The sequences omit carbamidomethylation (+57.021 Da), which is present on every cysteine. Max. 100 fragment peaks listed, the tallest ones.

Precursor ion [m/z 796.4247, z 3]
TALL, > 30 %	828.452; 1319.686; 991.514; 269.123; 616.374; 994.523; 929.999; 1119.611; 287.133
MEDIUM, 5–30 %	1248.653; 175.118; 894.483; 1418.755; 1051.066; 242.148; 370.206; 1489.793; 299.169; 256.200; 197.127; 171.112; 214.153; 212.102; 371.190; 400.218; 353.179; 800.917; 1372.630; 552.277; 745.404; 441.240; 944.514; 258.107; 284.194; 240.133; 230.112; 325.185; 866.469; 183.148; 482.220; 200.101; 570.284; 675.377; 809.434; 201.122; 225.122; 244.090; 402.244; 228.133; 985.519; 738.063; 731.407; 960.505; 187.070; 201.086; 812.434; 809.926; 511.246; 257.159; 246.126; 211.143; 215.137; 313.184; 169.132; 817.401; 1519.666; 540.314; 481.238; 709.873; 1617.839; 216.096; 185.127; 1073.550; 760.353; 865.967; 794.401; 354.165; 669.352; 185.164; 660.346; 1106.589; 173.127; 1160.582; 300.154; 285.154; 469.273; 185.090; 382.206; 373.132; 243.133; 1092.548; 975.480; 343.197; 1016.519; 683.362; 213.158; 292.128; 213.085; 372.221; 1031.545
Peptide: GTQLEAGLQAVAEKYPDTLGAVR
Estimated confidence: almost certain, 99%
Elemental formula: C104H171N29O35
Mass error: +1.3 ppm
Bond coverage: 17 of 22
Protein match: acetylornithine transaminase (PHATRDRAFT_50577, B7GEJ6)
Residues: 379-401
Organism: Phaeodactylum tricornutum
Stretches of unproven order: G1-Q3, T18-L19, G20-V22
Peaks accounted for: {"internal GL": 171.112, "y1": 175.118, "internal PD-CO": 185.090, "internal TL-H2O": 197.127, "internal QA": 200.101, "internal EA": 201.086, "internal TQ-H2O": 212.102, "internal PD": 213.085, "internal QL-CO": 214.153, "internal TL": 215.137, "internal LE-H2O": 225.122, "internal GAV": 228.133, "internal TQ": 230.112, "internal QL": 242.148, "internal LE": 243.133, "y2-NH3": 257.159, "internal EAG": 258.107, "b3-H2O": 269.123, "b3": 287.133, "internal GLQ": 299.169, "internal VAE": 300.154, "internal LQA": 313.184, "internal TQL-H2O": 325.185, "internal TQL": 343.197, "internal QLE-H2O": 353.179, "internal AGLQ": 370.206, "internal QLE": 371.190, "a4": 372.221, "b4-H2O": 382.206, "b4": 400.218, "y4": 402.244, "b5-H2O": 511.246, "y6": 616.374, "y12(2+)": 660.346, "y13(2+)": 709.873, "y7": 731.407, "y14(2+)": 745.404, "y15-NH3(2+)": 800.917, "y15(2+)": 809.434, "y8": 828.452, "y16(2+)": 865.967, "y16(2+) 13C": 866.469, "y17(2+)": 894.483, "y18(2+)": 929.999, "y19-H2O(2+)": 985.519, "y9": 991.514, "y19(2+)": 994.523, "y20(2+)": 1051.066, "y21-NH3(2+)": 1106.589, "y10": 1119.611, "y11": 1248.653, "y12": 1319.686, "y13": 1418.755, "y14": 1489.793, "y15": 1617.839}

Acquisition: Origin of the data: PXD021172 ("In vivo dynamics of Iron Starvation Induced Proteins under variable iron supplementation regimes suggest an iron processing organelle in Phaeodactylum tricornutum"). Species of origin: Phaeodactylum tricornutum. Sample conditions: material: cells. The enzyme used for digestion was trypsin. Acquired on Q Exactive Plus.